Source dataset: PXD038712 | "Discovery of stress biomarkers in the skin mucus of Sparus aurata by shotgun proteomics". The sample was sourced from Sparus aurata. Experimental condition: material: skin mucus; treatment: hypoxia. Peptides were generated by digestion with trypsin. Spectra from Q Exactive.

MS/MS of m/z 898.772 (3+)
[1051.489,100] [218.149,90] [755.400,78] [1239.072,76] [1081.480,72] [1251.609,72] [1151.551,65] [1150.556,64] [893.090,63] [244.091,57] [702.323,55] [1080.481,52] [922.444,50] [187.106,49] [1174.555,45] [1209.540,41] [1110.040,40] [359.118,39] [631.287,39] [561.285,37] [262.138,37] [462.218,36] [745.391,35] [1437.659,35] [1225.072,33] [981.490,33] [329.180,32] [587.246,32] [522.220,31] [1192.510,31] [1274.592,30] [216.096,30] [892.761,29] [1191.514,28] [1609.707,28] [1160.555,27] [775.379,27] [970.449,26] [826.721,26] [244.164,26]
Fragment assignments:
218.149,y2 +AK
970.449,y16^2
755.400,b6
1110.040,b18^2
1174.555,b19^2 +E
1239.072,b20^2 +E
1274.592,b21^2 +A
329.180,y3-H2O
892.761,parent-H2O^3
893.090,parent-NH3^3
Hits:
1. LRQLEDEHNGLREQLEEEEEAK	0.60
Neutral mass: 2693.294 Da